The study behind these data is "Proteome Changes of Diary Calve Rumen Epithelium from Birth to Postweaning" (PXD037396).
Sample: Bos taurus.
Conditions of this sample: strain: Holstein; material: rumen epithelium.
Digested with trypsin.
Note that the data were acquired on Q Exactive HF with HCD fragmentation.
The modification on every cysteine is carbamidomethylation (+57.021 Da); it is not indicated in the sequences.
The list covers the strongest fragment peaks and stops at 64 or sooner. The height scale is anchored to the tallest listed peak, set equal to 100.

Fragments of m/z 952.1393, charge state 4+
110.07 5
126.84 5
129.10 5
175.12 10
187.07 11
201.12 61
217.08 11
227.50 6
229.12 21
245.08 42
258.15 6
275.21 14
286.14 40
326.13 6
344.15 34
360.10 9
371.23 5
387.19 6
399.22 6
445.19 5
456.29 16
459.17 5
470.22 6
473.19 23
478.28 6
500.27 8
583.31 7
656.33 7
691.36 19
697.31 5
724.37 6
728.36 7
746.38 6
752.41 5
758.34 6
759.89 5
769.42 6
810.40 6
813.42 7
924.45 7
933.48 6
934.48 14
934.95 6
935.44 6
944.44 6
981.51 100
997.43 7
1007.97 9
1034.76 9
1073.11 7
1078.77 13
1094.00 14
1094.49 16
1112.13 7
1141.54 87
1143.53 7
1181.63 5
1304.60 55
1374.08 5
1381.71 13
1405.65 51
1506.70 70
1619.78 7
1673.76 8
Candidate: DLDEVDEDEDDDDVGDHDEDHPGMEVVLHEDKK
Probability: 0.90
Runners-up: none in contention
PTMs: none
Monoisotopic mass: 3804.5341 Da
Error: -1.6 ppm
Matched intensity: 28%
Bonds covered: 12 of 32
Source protein: 116 kDa U5 small nuclear ribonucleoprotein component (EFTUD2, A4FUD3)
Location: 32-64
Observed mass: 3804.528 Da
Order not fixed by the main ion series: D1-L2, D6-D13, G15-D16, H17-D20, P22-V27, H29-D31
Annotated peaks:
y2 +KK	275.21
y5 +HED	656.33
y6 +L	769.42
y12	1381.71
y12(2+)	691.36
y13(2+) +H	759.89
y17(2+)	1007.97
y19(2+) +GD	1094.00
y20(2+) +V	1143.53
y28(3+)	1078.77
b2 +DL	229.12
b3 +D	344.15
b4 +E	473.19
y1-H2O	129.10
b3-H2O	326.13
a2	201.12
a4	445.19
int(DED)	360.10
int(DEVD)	459.17
Imm-H	110.07
Looks chimeric with: GEVITTYCPANNEPIAR [z=2] - y1 175.12, b2 187.07, b3 286.14, b4 399.22, y4 456.29, b5 500.27, y7 813.42, y9 981.51, y10 1141.54, y11 1304.60, y12 1405.65, y13 1506.70, y14 1619.78